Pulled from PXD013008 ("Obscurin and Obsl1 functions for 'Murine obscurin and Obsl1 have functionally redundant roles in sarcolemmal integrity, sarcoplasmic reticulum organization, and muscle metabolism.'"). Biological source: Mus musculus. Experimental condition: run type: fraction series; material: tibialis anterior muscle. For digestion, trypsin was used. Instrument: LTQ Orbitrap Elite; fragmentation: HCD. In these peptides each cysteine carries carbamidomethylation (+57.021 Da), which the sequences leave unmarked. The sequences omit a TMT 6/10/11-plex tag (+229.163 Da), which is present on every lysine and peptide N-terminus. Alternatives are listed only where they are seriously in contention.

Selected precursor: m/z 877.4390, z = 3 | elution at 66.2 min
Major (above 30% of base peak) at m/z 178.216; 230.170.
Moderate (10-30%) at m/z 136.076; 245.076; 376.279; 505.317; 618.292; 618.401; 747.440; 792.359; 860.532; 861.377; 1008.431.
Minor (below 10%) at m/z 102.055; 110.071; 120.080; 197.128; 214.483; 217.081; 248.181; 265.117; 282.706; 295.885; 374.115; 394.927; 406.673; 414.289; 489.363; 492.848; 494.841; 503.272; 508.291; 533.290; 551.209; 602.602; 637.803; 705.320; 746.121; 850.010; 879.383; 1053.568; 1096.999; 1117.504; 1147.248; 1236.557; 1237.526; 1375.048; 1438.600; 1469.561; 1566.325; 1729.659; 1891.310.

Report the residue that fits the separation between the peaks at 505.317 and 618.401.
Gap 113.084: leucine or isoleucine (L/I), residue mass 113.084.

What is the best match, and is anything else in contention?
ASDDSSSELDEEYLIELEK
Conf.: 99%

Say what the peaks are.
mz,ion
102.055,immonium E
136.076,immonium Y
230.170,whole tag
376.279,y1
503.272,b3
505.317,y2
618.292,b4
618.401,y3
705.320,b5
747.440,y4
792.359,b6
860.532,y5
861.377,b7-H2O
879.383,b7
1008.431,b8
1236.557,b10

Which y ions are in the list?
y1, y2, y3, y4 and y5.

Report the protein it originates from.
Tetratricopeptide repeat protein 1 (Ttc1, Q91Z38), residues 84 to 102.